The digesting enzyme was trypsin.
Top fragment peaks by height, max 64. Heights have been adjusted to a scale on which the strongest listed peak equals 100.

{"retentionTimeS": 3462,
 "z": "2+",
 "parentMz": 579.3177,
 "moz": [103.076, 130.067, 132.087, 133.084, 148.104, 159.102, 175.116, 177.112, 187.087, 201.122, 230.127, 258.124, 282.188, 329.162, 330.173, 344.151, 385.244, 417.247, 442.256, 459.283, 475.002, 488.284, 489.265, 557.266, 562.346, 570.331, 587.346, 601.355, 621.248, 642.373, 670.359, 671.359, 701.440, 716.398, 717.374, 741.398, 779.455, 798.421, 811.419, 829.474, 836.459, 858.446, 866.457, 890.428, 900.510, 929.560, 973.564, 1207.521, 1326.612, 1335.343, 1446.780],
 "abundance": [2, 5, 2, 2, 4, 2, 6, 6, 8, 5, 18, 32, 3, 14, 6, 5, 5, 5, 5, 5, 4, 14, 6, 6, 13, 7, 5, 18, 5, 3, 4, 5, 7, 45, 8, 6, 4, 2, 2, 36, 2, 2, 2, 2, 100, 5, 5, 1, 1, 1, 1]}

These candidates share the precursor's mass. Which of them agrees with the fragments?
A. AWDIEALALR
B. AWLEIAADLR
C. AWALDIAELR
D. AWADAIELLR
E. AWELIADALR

AWALDIAELR, choice C. Ion matches (b and y): 3 for A, 3 for B, 12 for C, 5 for D and 3 for E.

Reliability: 99%
Identified fragments:
y8	900.510
y6	716.398
y7	829.474
b2	258.124
a2	230.127
y5	601.355
b3	329.162
y4	488.284
y1	175.116
b7	741.398
b5	557.266
y8-NH3++	442.256
y3	417.247
b6	670.359